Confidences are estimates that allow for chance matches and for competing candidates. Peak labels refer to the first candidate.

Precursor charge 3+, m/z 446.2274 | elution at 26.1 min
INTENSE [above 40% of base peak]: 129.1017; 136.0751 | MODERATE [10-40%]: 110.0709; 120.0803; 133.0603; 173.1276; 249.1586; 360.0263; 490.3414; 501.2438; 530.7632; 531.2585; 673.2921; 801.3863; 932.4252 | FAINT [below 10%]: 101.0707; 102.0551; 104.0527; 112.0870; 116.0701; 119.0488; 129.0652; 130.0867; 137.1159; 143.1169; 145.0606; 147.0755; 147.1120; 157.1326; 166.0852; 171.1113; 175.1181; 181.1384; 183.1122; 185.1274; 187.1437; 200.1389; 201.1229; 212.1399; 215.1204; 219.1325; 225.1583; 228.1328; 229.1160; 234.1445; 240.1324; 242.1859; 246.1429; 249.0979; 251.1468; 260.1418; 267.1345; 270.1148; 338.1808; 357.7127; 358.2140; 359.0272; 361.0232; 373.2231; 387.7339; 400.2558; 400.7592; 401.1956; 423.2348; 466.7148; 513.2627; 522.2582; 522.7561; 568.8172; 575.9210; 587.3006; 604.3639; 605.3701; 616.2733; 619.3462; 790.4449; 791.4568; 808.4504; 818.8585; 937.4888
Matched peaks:
175.1181,y1 +R
338.1808,y2 +Y
501.2438,y3 +Y
616.2733,y4 +D
673.2921,y5 +G
801.3863,y6 +K
401.1956,y6++
932.4252,y7 +M
466.7148,y7++
530.7632,y8++ +K
587.3006,y9++ +L
249.1586,a2
242.1859,LK internal
260.1418,KM internal
373.2231,LKM internal
104.0527,imm M
112.0870,imm R-NH3
136.0751,imm Y
Leading candidate: YLKMKGDYYR
Estimated probability: 0.99
Modified residues: none | Precursor error: -3.1 ppm | Explained intensity: 44% | Measured neutral mass: 1335.660 Da

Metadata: Sample organism: Homo sapiens. Fragmentation was done with HCD.